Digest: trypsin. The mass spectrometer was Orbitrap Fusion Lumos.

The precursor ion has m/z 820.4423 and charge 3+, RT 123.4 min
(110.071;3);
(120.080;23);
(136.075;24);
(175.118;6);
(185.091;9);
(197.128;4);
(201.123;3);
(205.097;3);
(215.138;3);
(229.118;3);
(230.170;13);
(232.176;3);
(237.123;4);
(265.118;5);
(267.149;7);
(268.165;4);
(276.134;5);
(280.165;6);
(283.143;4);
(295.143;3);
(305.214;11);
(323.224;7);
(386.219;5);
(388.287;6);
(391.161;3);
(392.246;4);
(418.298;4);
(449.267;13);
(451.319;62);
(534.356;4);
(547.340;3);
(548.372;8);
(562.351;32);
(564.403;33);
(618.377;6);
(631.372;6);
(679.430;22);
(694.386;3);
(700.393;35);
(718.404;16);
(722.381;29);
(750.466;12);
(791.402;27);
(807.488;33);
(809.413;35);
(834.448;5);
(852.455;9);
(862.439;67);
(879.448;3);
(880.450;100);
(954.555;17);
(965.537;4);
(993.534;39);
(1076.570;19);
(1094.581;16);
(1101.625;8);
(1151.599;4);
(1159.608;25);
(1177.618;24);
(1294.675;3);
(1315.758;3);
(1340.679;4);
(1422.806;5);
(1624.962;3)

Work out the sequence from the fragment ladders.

From precursor m/z 820.4423 and charge 3+, the neutral mass comes to 2458.305 Da.

Starting from water plus a proton (19.018), the y series reads from the C-terminus:
y1 451.319: +432.301 = K(+304.21)
y2 564.403: +113.084 = L/I
y3 679.430: +115.027 = D
y4 750.466: +71.036 = A
y5 807.488: +57.022 = G
y6 954.555: +147.067 = F
y7 1101.625: +147.070 = F
Step from the last y ion to MH+: 1357.69 = an open gap

Stepping through the b ions from the N-terminus, beginning from a proton (1.007):
b1 392.246: +391.239 = S with the terminal +304.21
b2 449.267: +57.021 = G
b3 562.351: +113.084 = L/I
b4 722.381: +160.030 = C(+57.02)
b5 809.413: +87.032 = S
b6 880.450: +71.037 = A
b7 993.534: +113.084 = L/I
b8 1094.581: +101.047 = T

b 1094.581 plus y 1101.625 differs from the neutral mass plus two protons by 264.11 = a gap consistent with T + Y

These singly charged ions give only part of the sequence: (tmtpro)-SGLC(cam)SALT[gap 264.11]FFGADLK(tmtpro). L is written for L/I.

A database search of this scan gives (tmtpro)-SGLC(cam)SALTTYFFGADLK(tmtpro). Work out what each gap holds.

264.11: TY, 264.111 by calculation
The whole peptide comes to 2458.306 Da, against 2458.305 measured.

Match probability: 0.99
Peak labels: 120.080 = F immonium, 136.075 = Y immonium, 197.128 = int(LT-H2O), 201.123 = int(DL-CO), 205.097 = int(FG), 215.138 = int(LT), 229.118 = int(DL), 237.123 = int(TY-CO), 265.118 = int(TY), 267.149 = int(FF-CO), 276.134 = int(FGA), 295.143 = int(FF), 305.214 = intact tag, 391.161 = int(FGAD), 392.246 = b1, 449.267 = b2, 451.319 = y1, 534.356 = a3, 562.351 = b3, 564.403 = y2, 679.430 = y3, 694.386 = a4, 722.381 = b4, 750.466 = y4, 791.402 = b5-H2O, 807.488 = y5, 809.413 = b5, 852.455 = a6, 862.439 = b6-H2O, 880.450 = b6, 954.555 = y6, 965.537 = a7, 993.534 = b7, 1076.570 = b8-H2O, 1094.581 = b8, 1101.625 = y7, 1177.618 = b9-H2O, 1340.679 = b10-H2O